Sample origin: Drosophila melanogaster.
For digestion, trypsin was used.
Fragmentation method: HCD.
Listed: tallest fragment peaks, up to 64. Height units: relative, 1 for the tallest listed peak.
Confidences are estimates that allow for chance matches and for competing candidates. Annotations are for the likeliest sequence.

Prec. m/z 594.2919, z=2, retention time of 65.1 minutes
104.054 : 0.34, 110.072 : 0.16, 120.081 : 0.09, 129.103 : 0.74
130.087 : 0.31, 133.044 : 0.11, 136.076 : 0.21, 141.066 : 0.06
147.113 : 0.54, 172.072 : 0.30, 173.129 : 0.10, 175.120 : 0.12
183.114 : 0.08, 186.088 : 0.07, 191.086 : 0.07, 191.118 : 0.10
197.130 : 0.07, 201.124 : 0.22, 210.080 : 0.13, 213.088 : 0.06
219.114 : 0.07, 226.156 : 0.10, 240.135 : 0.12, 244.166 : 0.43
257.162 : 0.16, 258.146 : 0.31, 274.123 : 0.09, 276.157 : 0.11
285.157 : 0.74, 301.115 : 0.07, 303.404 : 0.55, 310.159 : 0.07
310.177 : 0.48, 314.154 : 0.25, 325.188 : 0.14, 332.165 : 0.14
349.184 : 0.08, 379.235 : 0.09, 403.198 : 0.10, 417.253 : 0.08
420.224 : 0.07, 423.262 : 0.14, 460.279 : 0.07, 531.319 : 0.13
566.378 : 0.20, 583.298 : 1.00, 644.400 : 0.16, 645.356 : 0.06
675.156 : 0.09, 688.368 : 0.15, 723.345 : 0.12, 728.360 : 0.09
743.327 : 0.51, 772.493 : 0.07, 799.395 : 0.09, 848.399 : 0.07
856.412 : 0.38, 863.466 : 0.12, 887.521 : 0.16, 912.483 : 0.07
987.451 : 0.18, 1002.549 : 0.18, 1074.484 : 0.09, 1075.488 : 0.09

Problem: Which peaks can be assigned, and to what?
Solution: {"y1 +R": 175.120, "y3 +SS": 349.184, "y5 +PH": 583.298, "y6 +C(cam)": 743.327, "y7 +L": 856.412, "y8 +M": 987.451, "y9 +S": 1074.484, "b2 +LS": 201.124, "b3 +M": 332.165, "b2-H2O": 183.114, "b3-H2O": 314.154, "a2": 173.129, "imm M": 104.054, "imm H": 110.072, "imm C(cam)": 133.044, "y9 iso1": 1075.488}

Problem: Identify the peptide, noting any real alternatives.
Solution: LSMLC(cam)PHSSR
Estimated probability: 99%

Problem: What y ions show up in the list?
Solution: y1, y3, y5, y6, y7, y8 and y9.